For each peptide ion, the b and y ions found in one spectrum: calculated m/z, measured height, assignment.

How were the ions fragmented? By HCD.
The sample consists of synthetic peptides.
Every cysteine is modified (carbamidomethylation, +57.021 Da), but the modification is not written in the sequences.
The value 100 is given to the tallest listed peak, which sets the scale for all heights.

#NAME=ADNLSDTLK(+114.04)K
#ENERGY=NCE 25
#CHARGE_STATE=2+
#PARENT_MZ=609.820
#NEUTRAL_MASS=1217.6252
# mz|Abundance|ion
805.4414|100.0|y6
301.1143|40.0|b3
718.4094|25.0|y5
516.7878|17.0|y8++
918.5255|17.0|y7
414.1983|15.0|b4
603.3824|13.0|y4
147.1128|10.0|y1
389.2507|10.0|y2
574.3013|7.0|y9++
1032.5684|7.0|y8
187.0713|6.0|b2
1072.5270|6.0|b9
501.2303|5.0|b5
502.3347|5.0|y3
616.2573|3.0|b6
459.7664|2.0|y7++
717.3050|2.0|b7
830.3890|2.0|b8

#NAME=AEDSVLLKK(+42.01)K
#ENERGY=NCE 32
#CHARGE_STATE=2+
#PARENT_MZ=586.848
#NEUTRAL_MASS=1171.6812
# mz|Abundance|ion
671.4814|100.0|y5
972.6088|69.0|y8
201.0870|59.0|b2
558.3973|59.0|y4
486.8080|56.0|y8++
317.2183|50.0|y2
445.3133|49.0|y3
857.5818|32.0|y7
316.1139|31.0|b3
770.5499|29.0|y6
429.2946|27.0|y7++
551.3293|27.0|y9++
403.1460|23.0|b4
147.1128|12.0|y1
502.2144|12.0|b5
615.2985|9.0|b6
1026.5830|8.0|b9
336.2444|6.0|y5++
385.7786|5.0|y6++
728.3825|3.0|b7
1101.6514|3.0|y9

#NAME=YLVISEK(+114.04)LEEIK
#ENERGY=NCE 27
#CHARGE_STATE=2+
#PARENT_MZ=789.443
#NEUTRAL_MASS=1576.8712
# mz|Abundance|ion
1089.5786|100.0|y8
277.1547|84.0|b2
1202.6627|68.0|y9
376.2231|61.0|b3
651.3692|39.0|y10++
1301.7311|32.0|y10
1002.5466|21.0|y7
601.8350|15.0|y9++
873.5040|13.0|y6
518.2820|12.0|y4
260.1969|11.0|y2
147.1128|10.0|y1
389.2395|9.0|y3
631.3661|9.0|y5
489.3072|8.0|b4
707.9112|8.0|y11++
545.2930|7.0|y8++
1318.6890|5.0|b10
1060.6038|4.0|b8
1189.6464|4.0|b9
1431.7729|4.0|b11
947.5197|3.0|b7
576.3392|2.0|b5

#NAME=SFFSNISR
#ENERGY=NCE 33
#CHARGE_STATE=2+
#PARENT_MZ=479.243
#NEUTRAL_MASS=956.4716
# mz|Abundance|ion
723.3784|100.0|y6
175.1190|57.0|y1
576.3100|54.6|y5
235.1077|23.3|b2
489.2780|15.1|y4
262.1510|5.8|y2
375.2350|5.8|y3
870.4468|1.2|y7

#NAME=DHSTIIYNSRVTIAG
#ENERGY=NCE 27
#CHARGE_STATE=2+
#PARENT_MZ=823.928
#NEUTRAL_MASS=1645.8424
# mz|Abundance|ion
253.0931|100.0|b2
1093.6000|77.0|y10
1394.7638|59.0|y13
980.5160|55.0|y9
554.2569|31.0|b5
1307.7318|31.0|y12
786.4125|30.0|b14++
694.3519|29.0|b12++
1206.6841|26.0|y11
340.1252|25.0|b3
441.1729|24.0|b4
667.3409|21.0|b6
817.4526|20.0|y8
750.8939|13.0|b13++
766.4150|11.0|y14++
703.4097|9.0|y7
830.4043|8.0|b7
643.8280|7.0|b11++
1387.6964|5.0|b12
594.2938|4.0|b10++
260.1605|3.0|y3